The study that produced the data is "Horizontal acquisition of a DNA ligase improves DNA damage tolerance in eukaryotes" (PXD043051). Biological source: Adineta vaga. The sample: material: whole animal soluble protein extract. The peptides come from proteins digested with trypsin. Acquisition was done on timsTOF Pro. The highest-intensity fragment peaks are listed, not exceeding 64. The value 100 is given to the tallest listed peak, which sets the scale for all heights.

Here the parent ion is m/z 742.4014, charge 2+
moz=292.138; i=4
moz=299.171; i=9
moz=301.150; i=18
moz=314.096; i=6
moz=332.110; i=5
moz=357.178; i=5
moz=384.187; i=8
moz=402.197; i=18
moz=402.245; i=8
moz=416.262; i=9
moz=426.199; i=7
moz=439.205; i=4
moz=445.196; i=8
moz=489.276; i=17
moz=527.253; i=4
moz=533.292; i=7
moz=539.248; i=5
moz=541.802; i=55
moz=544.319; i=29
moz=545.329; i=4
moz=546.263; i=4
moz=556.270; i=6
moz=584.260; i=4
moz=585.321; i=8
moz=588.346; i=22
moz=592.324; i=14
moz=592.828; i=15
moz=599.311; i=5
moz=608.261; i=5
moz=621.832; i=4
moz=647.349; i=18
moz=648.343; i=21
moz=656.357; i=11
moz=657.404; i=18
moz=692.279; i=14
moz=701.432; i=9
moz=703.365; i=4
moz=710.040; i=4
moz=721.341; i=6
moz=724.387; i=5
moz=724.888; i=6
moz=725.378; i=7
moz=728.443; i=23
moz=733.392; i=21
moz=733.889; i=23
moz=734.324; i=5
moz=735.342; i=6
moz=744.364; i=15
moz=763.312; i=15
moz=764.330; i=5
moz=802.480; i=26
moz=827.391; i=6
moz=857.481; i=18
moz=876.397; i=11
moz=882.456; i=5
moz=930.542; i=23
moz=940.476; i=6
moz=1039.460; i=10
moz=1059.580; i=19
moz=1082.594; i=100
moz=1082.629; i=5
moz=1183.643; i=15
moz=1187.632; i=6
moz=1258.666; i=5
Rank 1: TAQTPQEAIQQLR
Est. probability: 99%
Runners-up: n/a
Modifications: none
Error: +6.2 ppm
Backbone bonds with an ion: 8 of 12
Measured neutral mass: 1482.788 Da
Order not fixed by the main ion series: T1-A2, P5-Q6, Q11-R13
Fragment ions: 416.262 is y3, 544.319 is y4, 657.404 is y5, 728.443 is y6, 857.481 is y7, 1082.594 is y9, 541.802 is y9²⁺, 1183.643 is y10, 592.324 is y10²⁺, 656.357 is y11²⁺, 301.150 is b3, 402.197 is b4, 827.391 is b8, 940.476 is b9, 533.292 is y9-NH3²⁺, 647.349 is y11-H2O²⁺, 384.187 is b4-H2O, 733.392 is p-H2O²⁺, 733.889 is p-NH3²⁺, 426.199 is int(PQEA), 592.828 is y10²⁺ M+1